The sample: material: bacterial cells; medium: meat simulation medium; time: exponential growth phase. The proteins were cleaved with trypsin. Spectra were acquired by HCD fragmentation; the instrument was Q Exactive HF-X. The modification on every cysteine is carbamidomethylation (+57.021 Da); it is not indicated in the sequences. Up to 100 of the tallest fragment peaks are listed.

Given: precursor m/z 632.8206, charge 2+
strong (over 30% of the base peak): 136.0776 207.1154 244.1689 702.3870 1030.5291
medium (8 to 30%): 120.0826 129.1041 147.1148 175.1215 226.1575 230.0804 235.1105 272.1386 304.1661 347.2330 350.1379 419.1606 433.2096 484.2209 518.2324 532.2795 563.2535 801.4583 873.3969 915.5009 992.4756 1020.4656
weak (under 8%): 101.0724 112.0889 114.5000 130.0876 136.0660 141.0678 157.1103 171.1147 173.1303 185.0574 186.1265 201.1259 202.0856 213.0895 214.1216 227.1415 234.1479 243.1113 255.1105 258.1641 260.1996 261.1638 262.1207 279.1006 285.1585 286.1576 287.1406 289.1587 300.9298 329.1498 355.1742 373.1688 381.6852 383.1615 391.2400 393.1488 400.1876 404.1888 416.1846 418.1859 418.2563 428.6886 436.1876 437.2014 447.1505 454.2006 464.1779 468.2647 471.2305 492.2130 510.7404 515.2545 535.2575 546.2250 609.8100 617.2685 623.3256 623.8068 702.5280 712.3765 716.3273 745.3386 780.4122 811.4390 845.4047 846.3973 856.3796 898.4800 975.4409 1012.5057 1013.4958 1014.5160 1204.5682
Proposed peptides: {"AYDNVAVVEER": "high, 99%"}
Monoisotopic mass: 1263.6095 Da
Error: +13.5 ppm
Explained intensity: 53%
Backbone bonds with an ion: 8 of 10
Observed mass: 1263.627 Da
Residues whose order the peaks leave open: A1-Y2, A6-V7
Matched peaks:
m/z 702.3870: y6
m/z 207.1154: a2
m/z 1030.5291: y9
m/z 136.0776: immonium Y
m/z 532.2795: y4
m/z 235.1105: b2
m/z 915.5009: y8
m/z 304.1661: y2
m/z 801.4583: y7
m/z 175.1215: y1
m/z 563.2535: b5
m/z 433.2096: y3
m/z 350.1379: b3
m/z 230.0804: int(DN)
m/z 535.2575: a5
m/z 329.1498: int(DNV)
m/z 400.1876: int(DNVA)
m/z 546.2250: b5-NH3
m/z 1013.4958: y9-NH3
m/z 279.1006: int(YD)
m/z 393.1488: int(YDN)
m/z 286.1576: y2-H2O
m/z 617.2685: b6-NH3
m/z 214.1216: int(NV)
m/z 186.1265: int(NV-CO)
m/z 898.4800: y8-NH3
m/z 285.1585: int(NVA)
m/z 202.0856: int(DN-CO)
m/z 716.3273: b7-NH3
m/z 171.1147: int(VA)
m/z 112.0889: immonium R-NH3
m/z 515.2545: y4-NH3
m/z 492.2130: int(YDNV)
m/z 157.1103: y1-H2O
m/z 287.1406: y2-NH3
m/z 416.1846: y3-NH3